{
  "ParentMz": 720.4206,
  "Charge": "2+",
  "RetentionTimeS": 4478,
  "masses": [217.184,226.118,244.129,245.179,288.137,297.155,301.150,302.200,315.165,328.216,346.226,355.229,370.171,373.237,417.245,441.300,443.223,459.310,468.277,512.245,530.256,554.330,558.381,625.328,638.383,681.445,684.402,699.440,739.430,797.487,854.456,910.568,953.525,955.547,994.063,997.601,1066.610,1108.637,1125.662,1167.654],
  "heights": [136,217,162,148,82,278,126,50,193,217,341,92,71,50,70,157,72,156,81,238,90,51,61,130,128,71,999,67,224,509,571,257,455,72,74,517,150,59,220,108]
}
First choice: [Carbamyl]-VTAQSIIPGILER (90%)
Modifications: carbamylation on the N-terminus
Monoisotopic mass: 1438.8144 Da
Bond coverage: 7 of 12
Protein: Clustered mitochondria protein homolog (CLUH, O75153)
Position in protein: 482-494
Peaks accounted for:
y3 417.25
y6 684.40
y7 797.49
y8 910.57
y9 997.60
y10 1125.66
b2 244.13
b3 315.17
b4 443.22
b5 530.26
y10-NH3 1108.64
y10-H2O++ 554.33
b2-H2O 226.12
b3-H2O 297.16
b5-H2O 512.25
b6-H2O 625.33
internal-TAQ 301.15

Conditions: The sample was obtained from Homo sapiens. Sample details: strain: BT-474; material: cultured breast cancer cells; extract: full proteome, hydrophilic strong anion exchange fractionation; fraction: 5. The protein sample was treated with trypsin for digestion. The fragments were produced by HCD.